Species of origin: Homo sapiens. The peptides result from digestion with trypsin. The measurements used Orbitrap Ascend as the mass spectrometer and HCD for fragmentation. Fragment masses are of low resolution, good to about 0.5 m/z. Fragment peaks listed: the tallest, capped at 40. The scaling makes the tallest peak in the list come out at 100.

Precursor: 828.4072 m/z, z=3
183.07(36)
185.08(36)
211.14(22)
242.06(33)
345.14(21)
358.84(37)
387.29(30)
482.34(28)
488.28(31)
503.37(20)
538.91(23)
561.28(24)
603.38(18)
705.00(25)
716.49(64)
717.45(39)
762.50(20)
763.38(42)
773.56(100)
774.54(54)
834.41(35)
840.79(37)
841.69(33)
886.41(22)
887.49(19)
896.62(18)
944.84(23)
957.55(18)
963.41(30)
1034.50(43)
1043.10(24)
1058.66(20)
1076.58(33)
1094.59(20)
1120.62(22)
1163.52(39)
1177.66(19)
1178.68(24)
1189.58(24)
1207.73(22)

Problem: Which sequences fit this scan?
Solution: AVVELHTADGTLIEAEAC(cam)DVGFR(+10)
Reliability: 0.99

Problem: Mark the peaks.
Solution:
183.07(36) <?>
185.08(36) <y1>
211.14(22) <?>
242.06(33) <a3>
345.14(21) <?>
358.84(37) <?>
387.29(30) <?>
482.34(28) <y8++>
488.28(31) <y4>
503.37(20) <?>
538.91(23) <b11-H2O++>
561.28(24) <?>
603.38(18) <y5>
705.00(25) <?>
716.49(64) <b14-H2O++>
717.45(39) <?>
762.50(20) <?>
763.38(42) <y6>
773.56(100) <?>
774.54(54) <?>
834.41(35) <y7>
840.79(37) <?>
841.69(33) <?>
886.41(22) <?>
887.49(19) <?>
896.62(18) <?>
944.84(23) <?>
957.55(18) <?>
963.41(30) <y8>
1034.50(43) <y9>
1043.10(24) <y19++>
1058.66(20) <?>
1076.58(33) <b21++>
1094.59(20) <b11>
1120.62(22) <?>
1163.52(39) <y10>
1177.66(19) <?>
1178.68(24) <?>
1189.58(24) <b12-H2O>
1207.73(22) <b12>

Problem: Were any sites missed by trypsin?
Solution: Missed cleavages: none.